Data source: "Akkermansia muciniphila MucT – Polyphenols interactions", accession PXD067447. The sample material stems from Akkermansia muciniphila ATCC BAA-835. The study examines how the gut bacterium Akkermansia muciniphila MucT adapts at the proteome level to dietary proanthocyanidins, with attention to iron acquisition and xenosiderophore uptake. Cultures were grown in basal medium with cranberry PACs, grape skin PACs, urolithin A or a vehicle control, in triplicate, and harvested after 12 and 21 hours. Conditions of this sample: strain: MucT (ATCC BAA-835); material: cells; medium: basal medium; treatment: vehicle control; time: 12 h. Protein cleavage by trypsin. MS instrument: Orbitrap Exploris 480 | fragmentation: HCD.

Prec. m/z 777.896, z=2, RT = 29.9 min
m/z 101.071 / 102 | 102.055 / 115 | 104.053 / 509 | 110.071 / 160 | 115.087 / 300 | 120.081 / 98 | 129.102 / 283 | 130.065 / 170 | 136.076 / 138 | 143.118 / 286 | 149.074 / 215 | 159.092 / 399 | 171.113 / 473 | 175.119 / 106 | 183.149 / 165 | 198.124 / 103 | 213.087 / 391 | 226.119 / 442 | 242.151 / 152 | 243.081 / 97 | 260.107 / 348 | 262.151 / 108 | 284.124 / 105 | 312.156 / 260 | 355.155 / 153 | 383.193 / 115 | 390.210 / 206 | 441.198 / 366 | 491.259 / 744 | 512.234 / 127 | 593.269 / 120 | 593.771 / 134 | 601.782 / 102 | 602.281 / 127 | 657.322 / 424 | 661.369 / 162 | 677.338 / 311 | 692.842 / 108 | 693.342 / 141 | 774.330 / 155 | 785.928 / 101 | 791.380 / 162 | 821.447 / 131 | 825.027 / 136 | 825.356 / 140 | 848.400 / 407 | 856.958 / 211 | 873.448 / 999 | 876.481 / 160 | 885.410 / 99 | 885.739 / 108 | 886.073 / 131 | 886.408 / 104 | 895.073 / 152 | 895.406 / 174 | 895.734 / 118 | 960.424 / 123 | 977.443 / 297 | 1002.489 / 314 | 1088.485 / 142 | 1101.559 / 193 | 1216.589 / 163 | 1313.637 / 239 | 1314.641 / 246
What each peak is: 873.45: y8, 491.26: y4, 171.11: b2, 657.32: y12^2+, 159.09: immonium W, 441.20: internal PDVE, 1002.49: y9, 143.12: a2, 129.10: y1-H2O, 312.16: internal PDV, 1314.64: y12 isotope, 1313.64: y12, 1101.56: y10, 1216.59: y11, 661.37: y6, 242.15: b3, 693.34: y13^2+ isotope, 383.19: internal VAPD, 102.06: immonium E, 692.84: y13^2+, 284.12: internal APD
Shortlist:
  AVAPDVEPDGISWAK | 99%
Mods: none
Formula: C70H107N17O23
Calculated monoisotopic mass: 1553.7726 Da
Explained intensity: 45%
Backbone bonds with an ion: 8 of 14
Observed mass: 1553.777 Da
Stretches of unproven order: A1-V2, P8-D9, G10-I11, S12-K15